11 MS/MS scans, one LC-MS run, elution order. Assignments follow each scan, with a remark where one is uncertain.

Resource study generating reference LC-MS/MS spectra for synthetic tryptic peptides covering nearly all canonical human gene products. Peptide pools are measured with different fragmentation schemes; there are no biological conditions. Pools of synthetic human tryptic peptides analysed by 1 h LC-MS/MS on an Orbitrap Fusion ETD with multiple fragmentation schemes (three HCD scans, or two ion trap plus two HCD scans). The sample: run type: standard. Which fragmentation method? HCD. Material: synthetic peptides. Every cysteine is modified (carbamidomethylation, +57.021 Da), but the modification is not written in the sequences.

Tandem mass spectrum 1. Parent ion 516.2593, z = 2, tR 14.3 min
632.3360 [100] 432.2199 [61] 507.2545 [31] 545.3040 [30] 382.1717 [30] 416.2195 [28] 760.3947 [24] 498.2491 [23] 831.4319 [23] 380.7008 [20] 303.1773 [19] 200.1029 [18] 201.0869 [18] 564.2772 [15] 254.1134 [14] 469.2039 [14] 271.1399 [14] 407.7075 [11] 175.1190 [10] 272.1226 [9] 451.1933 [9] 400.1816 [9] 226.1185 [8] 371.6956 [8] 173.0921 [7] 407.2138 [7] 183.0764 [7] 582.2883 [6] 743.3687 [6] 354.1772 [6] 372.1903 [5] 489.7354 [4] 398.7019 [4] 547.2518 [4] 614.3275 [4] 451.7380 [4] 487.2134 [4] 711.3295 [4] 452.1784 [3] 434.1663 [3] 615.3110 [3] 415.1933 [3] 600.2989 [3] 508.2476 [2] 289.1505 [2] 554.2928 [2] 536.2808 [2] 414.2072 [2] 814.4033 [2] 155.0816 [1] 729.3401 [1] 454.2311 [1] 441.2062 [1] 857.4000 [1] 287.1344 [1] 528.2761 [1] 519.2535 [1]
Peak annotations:
ion	m/z
y1	175.1190
y2	303.1773
y3	432.2199
y4	545.3040
y5	632.3360
y6	760.3947
y6++	380.7008
y7	831.4319
y7++	416.2195
y8++	451.7380
b2	201.0869
b3	272.1226
b4	400.1816
b5	487.2134
b6	600.2989
b7	729.3401
b8	857.4000
y3-H2O	414.2072
y3-NH3	415.1933
y4-NH3	528.2761
y5-H2O	614.3275
y5-NH3	615.3110
y6-NH3	743.3687
y6-H2O++	371.6956
y6-NH3++	372.1903
y7-NH3	814.4033
y7-H2O++	407.2138
y7-NH3++	407.7075
b2-H2O	183.0764
b3-H2O	254.1134
b4-H2O	382.1717
b5-H2O	469.2039
b6-H2O	582.2883
b7-H2O	711.3295
a2	173.0921
p-H2O++	507.2545
int AQ	200.1029
int AAQ	271.1399
int AQS	287.1344
ID: EAAQSIEQR - 99%
Monoisotopic mass: 1030.5043 Da
Precursor error: -0.3 ppm
Share of listed intensity explained: 86%
Order not fixed by the main ion series: none

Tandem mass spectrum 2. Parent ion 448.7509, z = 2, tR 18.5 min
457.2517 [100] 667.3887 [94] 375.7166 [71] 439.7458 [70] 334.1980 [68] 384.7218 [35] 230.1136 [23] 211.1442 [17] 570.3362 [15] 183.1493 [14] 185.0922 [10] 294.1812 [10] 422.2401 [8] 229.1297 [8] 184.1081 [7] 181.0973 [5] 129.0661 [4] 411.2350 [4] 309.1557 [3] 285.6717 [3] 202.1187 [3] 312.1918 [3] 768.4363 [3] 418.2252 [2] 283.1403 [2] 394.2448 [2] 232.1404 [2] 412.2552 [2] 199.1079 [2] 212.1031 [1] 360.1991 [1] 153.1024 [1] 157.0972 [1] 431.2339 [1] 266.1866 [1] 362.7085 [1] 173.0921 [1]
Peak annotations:
ion	m/z
y2	232.1404
y3	360.1991
y4	457.2517
y4++	229.1297
y5	570.3362
y5++	285.6717
y6	667.3887
y6++	334.1980
y7	768.4363
y7++	384.7218
b2	129.0661
b3	230.1136
y7-H2O++	375.7166
y8-H2O++	411.2350
b3-H2O	212.1031
b4-H2O	309.1557
b5-H2O	422.2401
a3	202.1187
p-H2O++	439.7458
int AT	173.0921
int TP-H2O	181.0973
int PL-CO	183.1493
int TP	199.1079
int PL	211.1442
int PQG	283.1403
int TPL-H2O	294.1812
int TPL	312.1918
ID: GATPLPQGR - 99%
Monoisotopic mass: 895.4876 Da
Precursor error: -0.4 ppm
Share of listed intensity explained: 95%
Order not fixed by the main ion series: G1-A2, G8-R9

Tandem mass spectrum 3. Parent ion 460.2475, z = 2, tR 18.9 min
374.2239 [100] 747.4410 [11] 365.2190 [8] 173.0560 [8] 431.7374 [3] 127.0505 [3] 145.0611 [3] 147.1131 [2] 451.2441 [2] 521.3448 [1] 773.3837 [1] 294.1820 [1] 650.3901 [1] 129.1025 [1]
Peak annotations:
ion	m/z
y1	147.1131
y2	294.1820
y4	521.3448
y5	650.3901
y6	747.4410
y6++	374.2239
y7++	431.7374
b2	173.0560
b7	773.3837
y1-H2O	129.1025
y6-H2O++	365.2190
a2	145.0611
p-H2O++	451.2441
ID: GDPEKVFK - 99%
Monoisotopic mass: 918.4811 Da
Precursor error: -0.7 ppm
Share of listed intensity explained: 98%
Order not fixed by the main ion series: K5-V6

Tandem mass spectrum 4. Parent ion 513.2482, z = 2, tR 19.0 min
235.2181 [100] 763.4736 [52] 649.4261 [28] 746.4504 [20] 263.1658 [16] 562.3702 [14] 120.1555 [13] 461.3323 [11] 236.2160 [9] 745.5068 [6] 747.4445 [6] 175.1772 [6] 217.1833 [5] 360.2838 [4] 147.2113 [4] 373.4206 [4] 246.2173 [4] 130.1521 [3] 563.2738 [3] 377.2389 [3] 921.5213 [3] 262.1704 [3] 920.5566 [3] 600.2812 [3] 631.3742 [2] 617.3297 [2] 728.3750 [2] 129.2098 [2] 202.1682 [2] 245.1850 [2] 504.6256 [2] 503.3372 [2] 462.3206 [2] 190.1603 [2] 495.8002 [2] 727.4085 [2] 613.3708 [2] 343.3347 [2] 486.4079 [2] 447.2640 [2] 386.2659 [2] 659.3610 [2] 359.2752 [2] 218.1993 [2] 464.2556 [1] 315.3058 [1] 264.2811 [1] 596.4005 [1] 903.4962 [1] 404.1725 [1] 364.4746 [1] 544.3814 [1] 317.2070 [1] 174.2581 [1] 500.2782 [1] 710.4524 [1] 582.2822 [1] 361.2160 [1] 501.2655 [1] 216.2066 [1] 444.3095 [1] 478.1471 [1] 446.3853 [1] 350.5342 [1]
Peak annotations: none made
ID: DFNSTTNVK - 60%

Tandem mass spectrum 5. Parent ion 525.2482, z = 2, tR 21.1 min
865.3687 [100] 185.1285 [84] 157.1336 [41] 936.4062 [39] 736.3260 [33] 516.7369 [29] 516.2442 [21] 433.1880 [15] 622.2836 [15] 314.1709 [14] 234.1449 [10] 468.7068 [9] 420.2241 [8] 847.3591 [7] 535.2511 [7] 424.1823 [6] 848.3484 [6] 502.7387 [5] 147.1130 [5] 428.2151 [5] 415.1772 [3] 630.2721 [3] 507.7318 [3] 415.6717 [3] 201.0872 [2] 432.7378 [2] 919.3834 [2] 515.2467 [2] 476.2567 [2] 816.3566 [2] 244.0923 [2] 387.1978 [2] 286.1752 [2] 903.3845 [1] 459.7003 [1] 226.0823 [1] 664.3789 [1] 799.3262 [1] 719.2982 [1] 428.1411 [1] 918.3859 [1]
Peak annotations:
ion	m/z
y1	147.1130
y2	234.1449
y3	420.2241
y4	535.2511
y5	622.2836
y6	736.3260
y7	865.3687
y7++	433.1880
y8	936.4062
y8++	468.7068
b2	185.1285
b3	314.1709
b4	428.2151
b5	515.2467
b6	630.2721
b7	816.3566
b8	903.3845
y6-NH3	719.2982
y7-H2O	847.3591
y7-NH3	848.3484
y7-H2O++	424.1823
y8-NH3	919.3834
y8-H2O++	459.7003
b7-NH3	799.3262
a2	157.1336
a3	286.1752
p-H2O++	516.2442
p-NH3++	516.7369
int AE	201.0872
int EN-H2O	226.0823
int EN	244.0923
ID: LAENSDWSK - 99%
Monoisotopic mass: 1048.4825 Da
Precursor error: -0.7 ppm
Share of listed intensity explained: 95%
Order not fixed by the main ion series: none

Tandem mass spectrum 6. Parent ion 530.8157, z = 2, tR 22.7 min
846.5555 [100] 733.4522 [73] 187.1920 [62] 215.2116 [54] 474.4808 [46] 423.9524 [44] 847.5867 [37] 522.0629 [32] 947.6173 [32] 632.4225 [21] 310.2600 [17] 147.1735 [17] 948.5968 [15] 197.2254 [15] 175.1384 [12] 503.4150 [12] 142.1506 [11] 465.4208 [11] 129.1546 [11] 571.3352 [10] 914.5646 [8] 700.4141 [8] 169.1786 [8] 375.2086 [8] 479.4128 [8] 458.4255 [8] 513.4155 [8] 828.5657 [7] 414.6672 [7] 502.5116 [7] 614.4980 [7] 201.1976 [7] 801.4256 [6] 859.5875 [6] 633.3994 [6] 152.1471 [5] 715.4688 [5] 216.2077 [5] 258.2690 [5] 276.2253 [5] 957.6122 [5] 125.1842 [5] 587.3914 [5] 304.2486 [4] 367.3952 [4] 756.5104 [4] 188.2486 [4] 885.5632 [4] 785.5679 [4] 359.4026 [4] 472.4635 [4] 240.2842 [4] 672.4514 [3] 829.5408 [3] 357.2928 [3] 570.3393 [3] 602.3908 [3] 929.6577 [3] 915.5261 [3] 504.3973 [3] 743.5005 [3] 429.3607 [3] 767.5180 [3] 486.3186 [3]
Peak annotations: none made
ID: LTLTEKVEK - 60%

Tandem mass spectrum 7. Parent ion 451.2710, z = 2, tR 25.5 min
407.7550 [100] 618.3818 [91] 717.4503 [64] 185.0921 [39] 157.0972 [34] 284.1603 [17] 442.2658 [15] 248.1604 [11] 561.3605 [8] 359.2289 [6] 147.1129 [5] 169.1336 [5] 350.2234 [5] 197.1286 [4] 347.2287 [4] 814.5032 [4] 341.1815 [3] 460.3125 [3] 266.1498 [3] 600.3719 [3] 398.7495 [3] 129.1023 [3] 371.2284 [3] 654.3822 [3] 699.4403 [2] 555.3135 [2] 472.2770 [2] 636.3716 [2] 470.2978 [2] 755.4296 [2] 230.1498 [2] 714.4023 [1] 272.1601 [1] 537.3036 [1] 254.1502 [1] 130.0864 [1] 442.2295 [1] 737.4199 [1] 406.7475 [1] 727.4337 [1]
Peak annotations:
ion	m/z
y1	147.1129
y2	248.1604
y3	347.2287
y4	460.3125
y5	561.3605
y6	618.3818
y7	717.4503
y7++	359.2289
y8	814.5032
y8++	407.7550
b2	185.0921
b3	284.1603
b4	341.1815
b5	442.2295
b6	555.3135
b7	654.3822
b8	755.4296
y1-H2O	129.1023
y1-NH3	130.0864
y2-H2O	230.1498
y6-H2O	600.3719
y7-H2O	699.4403
y7-H2O++	350.2234
y8-H2O++	398.7495
b3-H2O	266.1498
b6-H2O	537.3036
b7-H2O	636.3716
b8-H2O	737.4199
a2	157.0972
a8	727.4337
p-H2O++	442.2658
int PV-CO	169.1336
int PV	197.1286
int PVG	254.1502
int GTL	272.1601
int VGTL	371.2284
ID: SPVGTLVTK - 99%
Monoisotopic mass: 900.5280 Da
Precursor error: -0.6 ppm
Share of listed intensity explained: 99%
Order not fixed by the main ion series: none

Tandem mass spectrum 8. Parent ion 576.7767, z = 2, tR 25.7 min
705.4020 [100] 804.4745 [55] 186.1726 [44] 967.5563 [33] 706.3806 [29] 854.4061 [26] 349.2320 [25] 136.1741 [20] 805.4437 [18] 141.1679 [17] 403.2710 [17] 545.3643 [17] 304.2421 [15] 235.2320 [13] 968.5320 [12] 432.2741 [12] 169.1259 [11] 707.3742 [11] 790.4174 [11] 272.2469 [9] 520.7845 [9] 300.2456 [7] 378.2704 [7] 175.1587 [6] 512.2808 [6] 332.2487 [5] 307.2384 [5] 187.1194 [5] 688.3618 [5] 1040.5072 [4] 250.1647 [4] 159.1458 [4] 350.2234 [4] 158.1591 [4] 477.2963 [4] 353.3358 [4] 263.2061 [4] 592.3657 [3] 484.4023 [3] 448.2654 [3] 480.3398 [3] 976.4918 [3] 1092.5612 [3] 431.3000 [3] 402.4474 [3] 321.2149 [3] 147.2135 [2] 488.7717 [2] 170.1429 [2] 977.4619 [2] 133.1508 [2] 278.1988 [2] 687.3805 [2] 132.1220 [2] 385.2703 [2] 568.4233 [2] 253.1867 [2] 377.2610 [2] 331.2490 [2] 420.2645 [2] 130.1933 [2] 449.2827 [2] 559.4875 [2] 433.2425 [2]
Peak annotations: none made
ID: ANYVCLQER - 60%

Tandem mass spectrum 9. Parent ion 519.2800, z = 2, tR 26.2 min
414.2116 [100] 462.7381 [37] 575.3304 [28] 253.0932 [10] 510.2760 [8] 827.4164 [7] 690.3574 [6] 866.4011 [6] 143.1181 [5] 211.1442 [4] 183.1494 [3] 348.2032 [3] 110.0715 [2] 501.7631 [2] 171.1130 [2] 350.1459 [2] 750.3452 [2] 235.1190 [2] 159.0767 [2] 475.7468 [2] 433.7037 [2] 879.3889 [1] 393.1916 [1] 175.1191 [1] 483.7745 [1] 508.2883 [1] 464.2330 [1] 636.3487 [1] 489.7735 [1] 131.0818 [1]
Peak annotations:
ion	m/z
y1	175.1191
y5	575.3304
y6	690.3574
y7	827.4164
y7++	414.2116
y8++	462.7381
b2	211.1442
b3	348.2032
a2	183.1494
p-H2O++	510.2760
int PH	235.1190
int HD	253.0932
int PHD	350.1459
imm. H	110.0715
ID: LPHDPGVFR - 99%
Monoisotopic mass: 1036.5454 Da
Precursor error: +0.0 ppm
Share of listed intensity explained: 88%
Order not fixed by the main ion series: P5-F8

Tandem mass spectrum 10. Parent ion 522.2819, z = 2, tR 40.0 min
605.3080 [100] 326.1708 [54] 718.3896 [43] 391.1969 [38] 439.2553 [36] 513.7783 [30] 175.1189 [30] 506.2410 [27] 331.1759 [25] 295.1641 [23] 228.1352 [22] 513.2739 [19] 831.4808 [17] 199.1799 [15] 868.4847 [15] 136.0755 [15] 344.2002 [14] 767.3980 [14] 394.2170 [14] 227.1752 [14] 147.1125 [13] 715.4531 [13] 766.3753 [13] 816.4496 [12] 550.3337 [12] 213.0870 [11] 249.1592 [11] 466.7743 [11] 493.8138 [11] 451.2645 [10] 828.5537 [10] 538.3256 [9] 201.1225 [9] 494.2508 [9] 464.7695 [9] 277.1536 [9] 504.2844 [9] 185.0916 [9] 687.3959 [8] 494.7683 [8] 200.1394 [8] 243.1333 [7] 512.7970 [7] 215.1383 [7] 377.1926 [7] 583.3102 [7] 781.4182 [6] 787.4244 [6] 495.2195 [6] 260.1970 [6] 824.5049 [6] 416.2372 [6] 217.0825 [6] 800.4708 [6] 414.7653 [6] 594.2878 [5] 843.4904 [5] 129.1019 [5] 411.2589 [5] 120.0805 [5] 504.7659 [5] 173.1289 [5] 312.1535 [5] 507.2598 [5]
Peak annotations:
ion	m/z
y1	175.1189
y3	377.1926
y4	506.2410
y5	605.3080
y6	718.3896
y7	831.4808
y7++	416.2372
y8++	464.7695
b2	213.0870
b3	326.1708
b4	439.2553
b5	538.3256
a2	185.0916
a4	411.2589
p-H2O++	513.2739
p-NH3++	513.7783
int LI-CO	199.1799
int LI	227.1752
ID: DPLIVEMAR - 99%
Monoisotopic mass: 1042.5481 Da
Precursor error: +1.1 ppm
Share of listed intensity explained: 48%
Order not fixed by the main ion series: M7-A8

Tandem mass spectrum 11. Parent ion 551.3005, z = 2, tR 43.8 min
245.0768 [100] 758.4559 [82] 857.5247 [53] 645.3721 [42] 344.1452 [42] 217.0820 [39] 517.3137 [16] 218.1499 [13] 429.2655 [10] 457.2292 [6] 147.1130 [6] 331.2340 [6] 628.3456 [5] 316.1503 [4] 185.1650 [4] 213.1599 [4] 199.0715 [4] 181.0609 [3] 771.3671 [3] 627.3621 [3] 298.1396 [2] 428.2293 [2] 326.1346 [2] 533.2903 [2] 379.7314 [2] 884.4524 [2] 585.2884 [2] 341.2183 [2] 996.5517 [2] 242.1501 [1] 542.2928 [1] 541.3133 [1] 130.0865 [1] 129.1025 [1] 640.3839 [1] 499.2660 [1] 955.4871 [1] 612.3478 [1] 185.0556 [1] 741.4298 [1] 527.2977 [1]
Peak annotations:
ion	m/z
y1	147.1130
y2	218.1499
y3	331.2340
y4	517.3137
y5	645.3721
y6	758.4559
y6++	379.7314
y7	857.5247
y7++	429.2655
b2	245.0768
b3	344.1452
b4	457.2292
b5	585.2884
b6	771.3671
b7	884.4524
b8	955.4871
y1-H2O	129.1025
y1-NH3	130.0865
y5-NH3	628.3456
y6-NH3	741.4298
b3-H2O	326.1346
a2	217.0820
a3	316.1503
p-H2O++	542.2928
int VI-CO	185.1650
int VI	213.1599
int IQ	242.1501
int VIQ	341.2183
int IQW	428.2293
int QWLA	499.2660
int VIQW	527.2977
int IQWL	541.3133
ID: DEVIQWLAK - 99%
Monoisotopic mass: 1100.5866 Da
Precursor error: -0.1 ppm
Share of listed intensity explained: 96%
Order not fixed by the main ion series: D1-E2